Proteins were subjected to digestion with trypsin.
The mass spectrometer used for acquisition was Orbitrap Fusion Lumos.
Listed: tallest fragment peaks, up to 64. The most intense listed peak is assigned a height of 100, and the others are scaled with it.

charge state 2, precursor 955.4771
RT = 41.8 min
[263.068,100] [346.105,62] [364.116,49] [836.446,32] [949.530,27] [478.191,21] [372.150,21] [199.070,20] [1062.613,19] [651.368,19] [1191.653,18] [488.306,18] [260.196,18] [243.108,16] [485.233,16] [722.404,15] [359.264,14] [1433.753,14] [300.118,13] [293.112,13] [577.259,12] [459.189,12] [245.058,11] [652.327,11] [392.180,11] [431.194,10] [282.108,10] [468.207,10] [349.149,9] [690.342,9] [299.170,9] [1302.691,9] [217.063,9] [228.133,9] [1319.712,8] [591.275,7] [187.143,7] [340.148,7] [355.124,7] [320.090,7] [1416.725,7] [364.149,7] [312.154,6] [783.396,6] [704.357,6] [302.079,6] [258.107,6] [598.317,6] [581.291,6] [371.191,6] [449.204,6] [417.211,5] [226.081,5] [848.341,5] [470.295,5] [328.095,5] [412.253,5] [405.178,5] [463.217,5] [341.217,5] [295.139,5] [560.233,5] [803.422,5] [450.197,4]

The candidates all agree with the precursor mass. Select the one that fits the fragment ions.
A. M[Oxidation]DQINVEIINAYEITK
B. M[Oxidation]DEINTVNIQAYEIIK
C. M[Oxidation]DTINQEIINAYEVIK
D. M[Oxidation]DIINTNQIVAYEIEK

Answer: C
Counting the matched b and y ions gives 1 for A, 2 for B, 14 for C and 1 for D.

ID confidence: 99%
Assigned peaks: y2+ +IK = 260.20, y3+ +V = 359.26, y4+ +E = 488.31, y5+ +Y = 651.37, y6+ +A = 722.40, y7+ +N = 836.45, y8+ +I = 949.53, y9+ +I = 1062.61, y10+ +E = 1191.65, y11+ +Q = 1319.71, y12+ +N = 1433.75, b2+ +M[Oxidation]D = 263.07, b3+ +T = 364.12, b7+ = 848.34, y4-H2O+ = 470.30, y11-NH3+ = 1302.69, y12-NH3+ = 1416.73, b2-CH4SO+ = 199.07, b2-H2O+ = 245.06, b3-CH4SO+ = 300.12, b3-H2O+ = 346.11, b4-H2O+ = 459.19, int. IN = 228.13, int. NQ = 243.11, int. QE = 258.11, int. YE = 293.11, int. INA = 299.17, int. IIN = 341.22, int. NAY = 349.15, int. AYE = 364.15, int. QEI = 371.19, int. NQE = 372.15, int. YEV = 392.18, int. IINA = 412.25, int. AYEV = 463.22, int. NAYE = 478.19, int. INQE = 485.23